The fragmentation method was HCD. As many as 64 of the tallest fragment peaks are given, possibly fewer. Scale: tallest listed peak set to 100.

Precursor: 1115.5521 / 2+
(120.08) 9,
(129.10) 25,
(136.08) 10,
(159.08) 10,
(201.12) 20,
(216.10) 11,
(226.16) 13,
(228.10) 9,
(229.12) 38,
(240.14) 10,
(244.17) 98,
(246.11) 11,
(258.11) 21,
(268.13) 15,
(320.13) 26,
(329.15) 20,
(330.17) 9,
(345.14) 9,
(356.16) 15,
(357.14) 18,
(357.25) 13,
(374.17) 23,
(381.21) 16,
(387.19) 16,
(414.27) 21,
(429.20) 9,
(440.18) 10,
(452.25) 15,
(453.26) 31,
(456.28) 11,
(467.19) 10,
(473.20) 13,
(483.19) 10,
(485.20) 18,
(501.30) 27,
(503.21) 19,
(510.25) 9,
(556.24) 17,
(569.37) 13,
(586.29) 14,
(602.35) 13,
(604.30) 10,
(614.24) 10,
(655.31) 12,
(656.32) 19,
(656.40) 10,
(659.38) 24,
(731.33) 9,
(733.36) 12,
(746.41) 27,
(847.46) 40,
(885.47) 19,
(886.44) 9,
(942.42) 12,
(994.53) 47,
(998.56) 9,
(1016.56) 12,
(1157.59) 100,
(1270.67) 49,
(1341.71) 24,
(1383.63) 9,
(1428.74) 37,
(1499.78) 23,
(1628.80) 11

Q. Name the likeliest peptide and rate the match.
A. VETGSQEASAIYFTSGTSGLPK
Confidence in the match: firm, 99%

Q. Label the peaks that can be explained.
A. {"120.08": "immonium F", "129.10": "y1-H2O", "136.08": "immonium Y", "159.08": "int. TG", "201.12": "a2", "216.10": "int. SQ", "226.16": "y2-H2O", "228.10": "int. TGS-H2O", "229.12": "b2", "244.17": "y2", "246.11": "int. TGS", "258.11": "int. QE", "329.15": "int. QEA", "330.17": "b3", "345.14": "int. SQE", "357.25": "y3", "374.17": "int. TGSQ", "387.19": "b4", "414.27": "y4", "501.30": "y5", "602.35": "y6", "659.38": "y7", "731.33": "b7", "746.41": "y8", "847.46": "y9", "942.42": "b10-H2O", "994.53": "y10", "1157.59": "y11", "1270.67": "y12", "1341.71": "y13", "1428.74": "y14", "1499.78": "y15"}